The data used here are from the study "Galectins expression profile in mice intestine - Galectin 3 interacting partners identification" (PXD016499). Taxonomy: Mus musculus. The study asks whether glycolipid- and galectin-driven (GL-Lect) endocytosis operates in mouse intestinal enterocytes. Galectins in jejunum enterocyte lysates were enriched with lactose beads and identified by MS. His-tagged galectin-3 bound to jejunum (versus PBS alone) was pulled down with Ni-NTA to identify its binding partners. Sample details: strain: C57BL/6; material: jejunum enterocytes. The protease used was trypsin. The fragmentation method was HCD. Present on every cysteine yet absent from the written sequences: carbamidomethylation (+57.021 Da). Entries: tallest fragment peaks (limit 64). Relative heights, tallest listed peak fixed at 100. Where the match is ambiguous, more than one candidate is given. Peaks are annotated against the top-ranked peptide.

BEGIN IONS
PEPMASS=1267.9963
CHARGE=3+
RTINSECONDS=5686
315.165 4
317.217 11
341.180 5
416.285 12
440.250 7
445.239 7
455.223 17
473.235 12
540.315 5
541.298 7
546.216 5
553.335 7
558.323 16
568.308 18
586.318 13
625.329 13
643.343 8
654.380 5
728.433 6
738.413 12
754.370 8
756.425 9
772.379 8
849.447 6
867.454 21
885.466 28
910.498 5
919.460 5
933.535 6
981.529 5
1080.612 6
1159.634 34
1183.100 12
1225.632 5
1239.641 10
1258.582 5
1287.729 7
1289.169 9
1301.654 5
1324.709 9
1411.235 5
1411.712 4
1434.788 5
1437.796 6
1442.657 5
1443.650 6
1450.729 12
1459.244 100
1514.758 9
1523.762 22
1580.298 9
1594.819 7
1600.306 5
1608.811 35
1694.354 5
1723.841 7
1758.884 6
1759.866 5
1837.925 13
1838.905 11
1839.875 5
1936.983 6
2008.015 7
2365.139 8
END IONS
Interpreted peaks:
int. SGGI 315.165
y3 317.217
b4-H2O 341.180
y4 416.285
int. PGSVV 440.250
a6 445.239
b6-H2O 455.223
b6 473.235
int. PGSVVI 553.335
a7 558.323
b7-H2O 568.308
b7 586.318
b8-H2O 625.329
b8 643.343
a9 728.433
b9-H2O 738.413
b9 756.425
b10-H2O 867.454
b10 885.466
y15++ 919.460
y8 933.535
y10 1159.634
y20++ 1183.100
b14 1225.632
y21++ 1239.641
y11 1287.729
y22++ 1289.169
b15 1324.709
y12 1434.788
b16 1437.796
y26-NH3++ 1450.729
y26++ 1459.244
y27-H2O++ 1514.758
y27++ 1523.762
y28++ 1580.298
y13 1594.819
y29-NH3++ 1600.306
y29++ 1608.811
y14 1723.841
y15 1837.925
y16 1936.983
y17 2008.015
y20 2365.139
Likeliest peptide: IGTSGGIGLEPGSVVITQQAVNECFKPEFEQIVLGK
Estimated confidence: confident
Modifications: only the fixed ones; Molecular formula: C169H273N43O54S; Theoretical neutral mass: 3800.9659 Da; Precursor error: +0.3 ppm; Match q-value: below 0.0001; Precursor neutral mass: 3800.967 Da; Order not shown by the fragments: I1-G6, P11-V14, T17-Q19, P27-E28, F29-I32, L34-K36